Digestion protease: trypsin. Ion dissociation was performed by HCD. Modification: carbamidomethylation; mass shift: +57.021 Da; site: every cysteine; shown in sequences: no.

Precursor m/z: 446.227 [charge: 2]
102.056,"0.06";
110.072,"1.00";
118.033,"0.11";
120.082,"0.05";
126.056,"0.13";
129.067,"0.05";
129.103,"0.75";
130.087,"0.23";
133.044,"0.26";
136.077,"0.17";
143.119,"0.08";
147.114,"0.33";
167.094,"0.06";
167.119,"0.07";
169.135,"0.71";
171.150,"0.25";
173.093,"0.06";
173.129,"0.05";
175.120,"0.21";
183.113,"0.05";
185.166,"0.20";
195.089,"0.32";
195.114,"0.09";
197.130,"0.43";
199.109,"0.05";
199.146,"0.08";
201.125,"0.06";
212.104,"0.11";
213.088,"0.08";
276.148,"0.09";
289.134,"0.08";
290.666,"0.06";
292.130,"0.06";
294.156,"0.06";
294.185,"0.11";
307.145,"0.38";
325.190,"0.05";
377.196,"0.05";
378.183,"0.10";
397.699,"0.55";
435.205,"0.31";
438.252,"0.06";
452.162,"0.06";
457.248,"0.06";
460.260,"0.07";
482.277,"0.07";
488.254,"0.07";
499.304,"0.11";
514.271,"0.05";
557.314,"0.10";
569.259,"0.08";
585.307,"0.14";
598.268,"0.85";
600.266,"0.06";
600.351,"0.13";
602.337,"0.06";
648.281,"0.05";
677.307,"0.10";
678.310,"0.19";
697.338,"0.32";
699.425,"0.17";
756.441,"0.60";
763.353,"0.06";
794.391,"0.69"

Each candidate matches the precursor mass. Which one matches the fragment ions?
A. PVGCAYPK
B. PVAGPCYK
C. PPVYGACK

Choice C, PPVYGACK. In terms of matched b and y ions, the counts are 5 for A, 5 for B and 13 for C.

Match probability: 99%
Assigned peaks: 129.103 -> y1-18 | 130.087 -> y1-17 | 133.044 -> imm. C(cam) | 136.077 -> imm. Y | 147.114 -> y1 | 167.119 -> a2 | 195.114 -> b2 | 289.134 -> y2-18 | 292.130 -> internal YGA | 294.185 -> b3 | 307.145 -> y2 | 378.183 -> y3 | 397.699 -> y7^2 | 435.205 -> y4 | 452.162 -> internal YGAC | 457.248 -> b4 | 488.254 -> internal PVYGA | 514.271 -> b5 | 557.314 -> a6 | 585.307 -> b6 | 598.268 -> y5 | 648.281 -> internal PVYGAC | 697.338 -> y6 | 794.391 -> y7